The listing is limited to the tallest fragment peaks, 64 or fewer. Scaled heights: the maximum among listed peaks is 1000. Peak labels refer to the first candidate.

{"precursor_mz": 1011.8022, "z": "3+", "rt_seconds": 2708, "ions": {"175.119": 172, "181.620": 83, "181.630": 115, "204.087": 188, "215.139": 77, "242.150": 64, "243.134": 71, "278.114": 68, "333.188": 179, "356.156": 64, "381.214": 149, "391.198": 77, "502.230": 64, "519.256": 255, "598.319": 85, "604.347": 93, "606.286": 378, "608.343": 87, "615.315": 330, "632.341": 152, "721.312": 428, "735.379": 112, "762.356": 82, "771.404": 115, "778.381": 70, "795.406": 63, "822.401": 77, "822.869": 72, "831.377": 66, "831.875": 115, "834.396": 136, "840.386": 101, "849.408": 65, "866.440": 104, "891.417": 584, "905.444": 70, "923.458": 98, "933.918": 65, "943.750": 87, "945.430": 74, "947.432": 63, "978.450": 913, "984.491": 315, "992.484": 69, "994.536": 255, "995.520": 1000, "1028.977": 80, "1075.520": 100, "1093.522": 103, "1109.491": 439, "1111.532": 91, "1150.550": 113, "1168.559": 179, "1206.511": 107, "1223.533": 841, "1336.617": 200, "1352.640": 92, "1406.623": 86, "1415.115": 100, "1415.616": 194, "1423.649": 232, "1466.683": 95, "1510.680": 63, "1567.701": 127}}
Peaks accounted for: y10 = 978.450 | y12 = 1223.533 | y9 = 891.417 | y11 = 1109.491 | y7 = 721.312 | y6 = 606.286 | y5 = 519.256 | y14 = 1423.649 | y13 = 1336.617 | b11 = 1168.559 | y3 = 333.188 | y1 = 175.119 | y8 = 834.396 | y16 = 1567.701 | b11-H2O = 1150.550 | b6 = 735.379 | y12-NH3 = 1206.511 | b10-H2O = 1093.522 | b17-H2O++ = 840.386 | b8 = 923.458 | b14 = 1466.683 | b13 = 1352.640 | b10 = 1111.532 | y14-NH3 = 1406.623 | b5 = 598.319 | b15++ = 762.356 | a2 = 215.139 | b2 = 243.134 | b8-H2O = 905.444 | b9-H2O = 992.484 | int(GPSN) = 356.156 | y5-NH3 = 502.230 | y15 = 1510.680
Candidate sequences:
* LEQQVHSTSTGPSNGSSINMSGIDSGEGTR | confident, 99%
Precursor mass error: +3.5 ppm | Intensity explained: 60% | Backbone bonds with an ion: 21 of 29 | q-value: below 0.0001 | Protein match: Golgin subfamily A member 5 (Golga5, G3I1H4) | Position in protein: 624-653 | Protein's organism: Cricetulus griseus | Observed mass: 3032.385 Da | Order not fixed by the main ion series: L1-E2, Q3-V5, S7-T8, S9-T10, P12-S13, G26-E27, G28-T29

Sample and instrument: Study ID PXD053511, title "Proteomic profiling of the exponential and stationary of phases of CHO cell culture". This sample is of Cricetulus griseus origin. The sample: strain: CHO-K1GS (non-antibody producing); material: cell pellet; medium: CD FortiCHO with 4 mM L-glutamine; treatment: cycloheximide before harvest; dose: 100 µg/ml for 5 min; time: 96 h (exponential phase). Proteins were cut into peptides with trypsin. The instrument in this experiment was Orbitrap Eclipse; ions were fragmented by HCD.